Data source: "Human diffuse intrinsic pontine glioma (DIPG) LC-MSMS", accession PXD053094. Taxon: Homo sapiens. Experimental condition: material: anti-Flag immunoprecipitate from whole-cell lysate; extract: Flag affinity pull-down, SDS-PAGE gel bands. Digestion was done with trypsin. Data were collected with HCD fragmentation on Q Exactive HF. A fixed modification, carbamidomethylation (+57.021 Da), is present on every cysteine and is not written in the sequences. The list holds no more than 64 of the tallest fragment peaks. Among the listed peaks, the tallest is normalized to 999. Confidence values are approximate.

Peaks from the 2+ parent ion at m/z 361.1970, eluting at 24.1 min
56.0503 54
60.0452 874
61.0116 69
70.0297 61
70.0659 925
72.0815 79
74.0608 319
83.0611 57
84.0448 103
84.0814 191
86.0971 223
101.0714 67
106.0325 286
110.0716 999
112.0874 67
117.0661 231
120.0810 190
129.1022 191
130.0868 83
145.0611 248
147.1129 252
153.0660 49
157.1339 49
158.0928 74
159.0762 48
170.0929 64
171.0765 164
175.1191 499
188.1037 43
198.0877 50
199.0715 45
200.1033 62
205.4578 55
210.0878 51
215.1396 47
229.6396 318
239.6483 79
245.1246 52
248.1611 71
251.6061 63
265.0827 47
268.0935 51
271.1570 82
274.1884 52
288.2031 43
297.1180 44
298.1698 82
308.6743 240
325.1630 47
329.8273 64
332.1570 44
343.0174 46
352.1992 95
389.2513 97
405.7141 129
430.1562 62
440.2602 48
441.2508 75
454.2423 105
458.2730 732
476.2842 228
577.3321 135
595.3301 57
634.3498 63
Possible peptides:
1. SGTSTLR (firm)
Monoisotopic mass: 720.3766 Da
Matched intensity: 43%
Cleavages seen: 6 of 6
Neutral mass: 720.379 Da
Peak annotations: 60.0452 = a1 | 74.0608 = immonium T | 86.0971 = immonium L/I | 112.0874 = immonium R-NH3 | 117.0661 = a2 | 145.0611 = b2 | 158.0928 = y1-NH3 | 175.1191 = y1 | 229.6396 = y4-H2O++ | 288.2031 = y2 | 308.6743 = y6-H2O++ | 389.2513 = y3 | 458.2730 = y4-H2O | 476.2842 = y4 | 577.3321 = y5 | 634.3498 = y6